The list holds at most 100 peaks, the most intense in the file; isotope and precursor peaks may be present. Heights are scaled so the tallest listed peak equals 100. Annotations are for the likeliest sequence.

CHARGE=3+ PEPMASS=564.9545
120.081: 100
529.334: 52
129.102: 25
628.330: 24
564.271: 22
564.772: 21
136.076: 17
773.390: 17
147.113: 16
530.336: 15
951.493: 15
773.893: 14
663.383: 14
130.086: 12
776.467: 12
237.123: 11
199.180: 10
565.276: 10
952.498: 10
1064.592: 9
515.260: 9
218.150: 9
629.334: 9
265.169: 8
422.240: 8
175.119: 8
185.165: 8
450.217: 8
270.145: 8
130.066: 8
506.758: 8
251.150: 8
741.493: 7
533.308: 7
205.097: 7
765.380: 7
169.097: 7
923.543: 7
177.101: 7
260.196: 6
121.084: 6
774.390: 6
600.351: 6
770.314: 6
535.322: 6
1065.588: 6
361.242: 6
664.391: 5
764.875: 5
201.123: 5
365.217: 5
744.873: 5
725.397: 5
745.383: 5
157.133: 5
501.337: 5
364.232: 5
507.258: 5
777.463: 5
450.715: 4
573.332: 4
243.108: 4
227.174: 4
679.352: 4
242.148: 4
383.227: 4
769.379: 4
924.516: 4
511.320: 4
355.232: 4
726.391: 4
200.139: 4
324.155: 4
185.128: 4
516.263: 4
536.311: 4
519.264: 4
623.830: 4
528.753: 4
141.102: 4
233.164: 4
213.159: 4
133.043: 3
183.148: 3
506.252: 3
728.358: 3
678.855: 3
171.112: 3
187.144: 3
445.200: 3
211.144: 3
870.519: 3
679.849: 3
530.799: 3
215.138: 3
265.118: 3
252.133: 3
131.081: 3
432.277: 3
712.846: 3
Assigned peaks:
y1 +K 147.113
y2 +A 218.150
y3 +F 365.217
y4 +G 422.240
y5 +L 535.322
y7 +GA 663.383
y8 +L 776.467
y9 +F 923.543
y10++ +H 530.799
y12++ +AD 623.830
y14++ +NQ 744.873
y15++ +G 773.390
b2 +FG 205.097
b7 770.314
y1-H2O 129.102
y1-NH3 130.086
y2-H2O 200.139
y2-NH3 201.123
y13-H2O++ 678.855
y13-NH3++ 679.352
b15-H2O++ 764.875
a2 177.101
LGA internal 242.148
LGAL internal 355.232
Imm-F 120.081
Imm-F isotope 121.084
y7 isotope 664.391
y13-NH3++ isotope 679.849
b15-H2O++ isotope 765.380
y15++ isotope 773.893
y15++ 2nd isotope 774.390
y8 isotope 777.463
Call: FGNQADHFLGALGFAK
How sure: almost certain
Elemental formula: C79H113N21O21
Calculated monoisotopic mass: 1691.8420 Da
Precursor mass error: -0.2 ppm
Explained intensity: 41%
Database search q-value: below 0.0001
Protein's organism: Nasonia vitripennis
Measured neutral mass: 1691.842 Da
Order not fixed by the main ion series: N3-Q4, A5-D6, G10-A11
Further peaks fit a co-eluting peptide: TYLHLPPEIVPATLK [z=3] - y2 260.196, b2 265.118, y3 361.242, b4 515.260, y5 529.334, b6 725.397, b8 951.493

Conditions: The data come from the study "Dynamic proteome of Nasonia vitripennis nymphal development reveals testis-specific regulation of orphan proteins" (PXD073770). Species: Nasonia vitripennis. Enzyme: trypsin. Source instrument: Q Exactive HF.